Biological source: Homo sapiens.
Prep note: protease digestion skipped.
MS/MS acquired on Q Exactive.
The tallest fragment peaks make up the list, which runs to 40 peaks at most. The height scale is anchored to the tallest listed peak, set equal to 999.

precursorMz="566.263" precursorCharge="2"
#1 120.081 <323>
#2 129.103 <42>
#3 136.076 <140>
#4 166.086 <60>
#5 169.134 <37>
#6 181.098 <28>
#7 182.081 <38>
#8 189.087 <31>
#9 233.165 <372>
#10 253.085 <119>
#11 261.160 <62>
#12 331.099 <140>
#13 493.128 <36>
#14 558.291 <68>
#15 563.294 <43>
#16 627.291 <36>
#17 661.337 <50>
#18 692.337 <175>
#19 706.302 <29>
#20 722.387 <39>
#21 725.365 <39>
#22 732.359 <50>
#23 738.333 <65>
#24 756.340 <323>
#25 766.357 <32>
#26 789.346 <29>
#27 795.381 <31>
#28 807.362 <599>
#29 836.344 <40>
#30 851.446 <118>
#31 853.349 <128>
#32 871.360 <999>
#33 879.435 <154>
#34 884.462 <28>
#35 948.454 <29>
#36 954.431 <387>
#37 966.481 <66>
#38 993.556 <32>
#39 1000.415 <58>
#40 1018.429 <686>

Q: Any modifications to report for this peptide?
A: Yes, report oxidation on M9.

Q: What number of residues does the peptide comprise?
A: The peptide is 9 residues long.

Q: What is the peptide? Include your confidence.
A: IFDERAFSM[+15.9949] (0.99)

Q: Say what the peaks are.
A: 253.085 y2 +SM[+15.9949]; 627.291 y5 +RAF; 756.340 y6 +E; 871.360 y7 +D; 1018.429 y8 +F; 261.160 b2 +IF; 661.337 b5 +DER; 732.359 b6 +A; 879.435 b7 +F; 189.087 y2-CH4SO; 563.294 y5-CH4SO; 692.337 y6-CH4SO; 738.333 y6-H2O; 807.362 y7-CH4SO; 853.349 y7-H2O; 954.431 y8-CH4SO; 1000.415 y8-H2O; 948.454 b8-H2O; 233.165 a2; 851.446 a7; 120.081 F immonium

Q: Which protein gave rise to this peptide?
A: Toll-interacting protein (TOLLIP, Q9H0E2), residues 119 to 127.

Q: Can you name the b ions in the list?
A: b2, b5, b6 and b7.

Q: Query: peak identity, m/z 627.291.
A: m/z 627.291 is due to y5, that is, the last 5 residues (RAFSM), charge 1+.